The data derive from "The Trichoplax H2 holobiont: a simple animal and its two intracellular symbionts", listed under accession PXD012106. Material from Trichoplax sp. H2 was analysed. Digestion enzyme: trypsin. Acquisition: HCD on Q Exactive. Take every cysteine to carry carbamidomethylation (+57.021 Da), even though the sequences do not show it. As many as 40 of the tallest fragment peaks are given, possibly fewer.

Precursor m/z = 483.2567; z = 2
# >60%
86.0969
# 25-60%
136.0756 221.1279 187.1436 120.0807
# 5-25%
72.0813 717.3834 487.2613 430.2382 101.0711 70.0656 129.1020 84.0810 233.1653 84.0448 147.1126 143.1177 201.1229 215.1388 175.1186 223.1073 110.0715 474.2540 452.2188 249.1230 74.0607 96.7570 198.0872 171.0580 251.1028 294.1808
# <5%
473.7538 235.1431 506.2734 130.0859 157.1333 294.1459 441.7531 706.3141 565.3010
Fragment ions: 175.1186 (y1); 430.2382 (y4); 717.3834 (y7); 249.1230 (b2); 74.0607 (a1); 221.1279 (a2); 474.2540 (precursor-H2O++); 70.0656 (imm(P)); 72.0813 (imm(V)); 120.0807 (imm(F))
Peptide: TFSTVPSAR
ID confidence: 90%
Not ruled out: -
Modifications: none; Calculated monoisotopic mass: 964.4978 Da; Share of listed intensity explained: 31%; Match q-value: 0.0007; Precursor neutral mass: 964.499 Da; Residues whose order the peaks leave open: T1-F2, S3-V5, P6-A8